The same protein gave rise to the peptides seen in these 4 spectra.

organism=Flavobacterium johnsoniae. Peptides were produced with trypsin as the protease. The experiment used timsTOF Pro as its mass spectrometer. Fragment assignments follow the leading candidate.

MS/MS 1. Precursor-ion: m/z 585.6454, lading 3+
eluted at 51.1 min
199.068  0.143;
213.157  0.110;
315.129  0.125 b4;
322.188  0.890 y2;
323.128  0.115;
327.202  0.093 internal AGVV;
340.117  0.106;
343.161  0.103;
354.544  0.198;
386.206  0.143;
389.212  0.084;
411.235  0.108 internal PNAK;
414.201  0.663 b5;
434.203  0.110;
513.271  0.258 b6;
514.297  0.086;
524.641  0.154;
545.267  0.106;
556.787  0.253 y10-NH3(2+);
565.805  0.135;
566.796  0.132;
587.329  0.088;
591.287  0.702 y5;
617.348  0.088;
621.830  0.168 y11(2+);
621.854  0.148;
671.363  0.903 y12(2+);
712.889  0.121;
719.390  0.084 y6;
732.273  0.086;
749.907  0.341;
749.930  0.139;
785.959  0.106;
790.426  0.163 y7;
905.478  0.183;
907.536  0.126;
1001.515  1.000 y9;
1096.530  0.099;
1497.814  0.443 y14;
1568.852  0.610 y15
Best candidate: N(+0.98)AAGVVIQPNAKPGDFR, 85%

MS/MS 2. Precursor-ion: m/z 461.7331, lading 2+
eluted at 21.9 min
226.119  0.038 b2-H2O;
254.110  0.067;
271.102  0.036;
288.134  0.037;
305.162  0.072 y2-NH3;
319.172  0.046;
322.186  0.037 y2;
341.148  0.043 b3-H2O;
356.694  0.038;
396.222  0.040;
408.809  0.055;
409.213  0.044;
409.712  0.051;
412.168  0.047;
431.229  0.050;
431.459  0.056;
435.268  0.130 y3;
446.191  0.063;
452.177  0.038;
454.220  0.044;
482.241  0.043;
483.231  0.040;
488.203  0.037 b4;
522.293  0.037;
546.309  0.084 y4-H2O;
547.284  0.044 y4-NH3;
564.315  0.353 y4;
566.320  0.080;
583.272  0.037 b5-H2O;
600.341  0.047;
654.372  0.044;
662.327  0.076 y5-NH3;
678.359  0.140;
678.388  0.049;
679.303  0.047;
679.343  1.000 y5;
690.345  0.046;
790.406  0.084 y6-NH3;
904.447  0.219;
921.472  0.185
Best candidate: DKN(+0.98)ELFR, 98%

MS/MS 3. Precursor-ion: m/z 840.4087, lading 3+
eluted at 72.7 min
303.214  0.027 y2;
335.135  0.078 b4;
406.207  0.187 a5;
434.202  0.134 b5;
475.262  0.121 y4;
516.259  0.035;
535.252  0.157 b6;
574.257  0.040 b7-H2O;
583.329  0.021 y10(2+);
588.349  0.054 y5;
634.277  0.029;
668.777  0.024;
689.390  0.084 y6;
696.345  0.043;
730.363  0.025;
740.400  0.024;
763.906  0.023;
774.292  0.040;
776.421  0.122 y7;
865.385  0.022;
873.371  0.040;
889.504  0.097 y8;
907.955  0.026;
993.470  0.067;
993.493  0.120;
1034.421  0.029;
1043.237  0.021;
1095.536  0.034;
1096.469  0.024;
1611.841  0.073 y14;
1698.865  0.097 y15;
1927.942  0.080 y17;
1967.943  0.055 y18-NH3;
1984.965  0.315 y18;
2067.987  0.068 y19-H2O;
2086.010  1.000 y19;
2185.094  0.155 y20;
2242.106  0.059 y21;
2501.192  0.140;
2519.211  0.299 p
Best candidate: GGYGVTGNDSSPDFLYLSTIGN(+0.98)KR, 98%

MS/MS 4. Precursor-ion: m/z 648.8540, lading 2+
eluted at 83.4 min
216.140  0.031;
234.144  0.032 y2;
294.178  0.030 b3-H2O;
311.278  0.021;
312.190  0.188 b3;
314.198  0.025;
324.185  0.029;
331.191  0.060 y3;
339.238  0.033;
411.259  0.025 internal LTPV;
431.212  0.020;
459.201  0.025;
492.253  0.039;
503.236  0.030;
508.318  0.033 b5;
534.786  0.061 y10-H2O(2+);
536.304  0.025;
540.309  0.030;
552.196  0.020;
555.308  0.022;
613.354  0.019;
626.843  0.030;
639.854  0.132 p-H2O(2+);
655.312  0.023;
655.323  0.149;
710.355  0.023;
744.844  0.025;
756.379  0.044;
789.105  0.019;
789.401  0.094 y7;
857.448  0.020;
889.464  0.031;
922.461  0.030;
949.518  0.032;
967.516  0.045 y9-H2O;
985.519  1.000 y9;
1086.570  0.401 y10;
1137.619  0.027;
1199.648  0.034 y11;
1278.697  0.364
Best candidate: PLTPVIETDPSK, 99%

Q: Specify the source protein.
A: TonB-linked outer membrane protein, SusC/RagA family (SAMN05444388_101374, A0A1M5GE35).

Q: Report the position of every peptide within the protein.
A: PLTPVIETDPSK (394-405), DKNELFR (501-507), GGYGVTGNDSSPDFLYLSTIGNKR (655-678), NAAGVVIQPNAKPGDFR (845-861).

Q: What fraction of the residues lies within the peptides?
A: Residues covered: 60; residues in the protein: 1049; coverage: 6%.